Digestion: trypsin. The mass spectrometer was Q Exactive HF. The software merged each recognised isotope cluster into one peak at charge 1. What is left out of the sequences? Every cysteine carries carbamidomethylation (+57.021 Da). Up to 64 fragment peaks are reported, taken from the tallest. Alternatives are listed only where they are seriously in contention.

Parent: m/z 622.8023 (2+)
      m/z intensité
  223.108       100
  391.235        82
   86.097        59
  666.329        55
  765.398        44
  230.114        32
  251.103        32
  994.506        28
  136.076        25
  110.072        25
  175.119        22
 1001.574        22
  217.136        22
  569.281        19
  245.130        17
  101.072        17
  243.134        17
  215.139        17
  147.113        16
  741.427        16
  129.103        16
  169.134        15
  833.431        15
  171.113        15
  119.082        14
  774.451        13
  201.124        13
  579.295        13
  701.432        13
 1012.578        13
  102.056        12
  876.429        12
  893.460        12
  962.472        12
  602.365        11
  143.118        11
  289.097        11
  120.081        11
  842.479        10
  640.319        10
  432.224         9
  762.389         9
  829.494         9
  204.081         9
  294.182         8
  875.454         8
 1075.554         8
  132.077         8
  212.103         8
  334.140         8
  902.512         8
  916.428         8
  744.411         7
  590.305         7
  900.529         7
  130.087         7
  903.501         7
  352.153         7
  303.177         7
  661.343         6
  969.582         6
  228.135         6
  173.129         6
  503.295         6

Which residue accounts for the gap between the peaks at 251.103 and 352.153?
The residue matching the gap of 101.050 is threonine (T), residue mass 101.048.

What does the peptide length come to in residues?
Peptide length = 11 residues.

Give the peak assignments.
101.072 -> imm(Q), 120.081 -> imm(F), 129.103 -> y1-H2O, 130.087 -> y1-NH3, 136.076 -> imm(Y), 147.113 -> y1, 212.103 -> TQ-H2O internal, 217.136 -> PF-CO internal, 223.108 -> a2, 228.135 -> QV internal, 230.114 -> TQ internal, 245.130 -> PF internal, 251.103 -> b2, 294.182 -> y2, 334.140 -> b3-H2O, 352.153 -> b3, 391.235 -> y3, 579.295 -> y5, 666.329 -> y6, 765.398 -> y7, 875.454 -> y8-H2O, 876.429 -> y8-NH3, 893.460 -> y8, 994.506 -> y9

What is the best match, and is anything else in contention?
{"SYTQVSGMPFK": "secure"}

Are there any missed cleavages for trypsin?
The peptide contains none.

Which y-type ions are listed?
y1, y2, y3, y5, y6, y7, y8 and y9.

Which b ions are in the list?
b2 and b3.

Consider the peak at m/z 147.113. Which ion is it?
m/z 147.113 = y1; the last residue (K), charge 1+.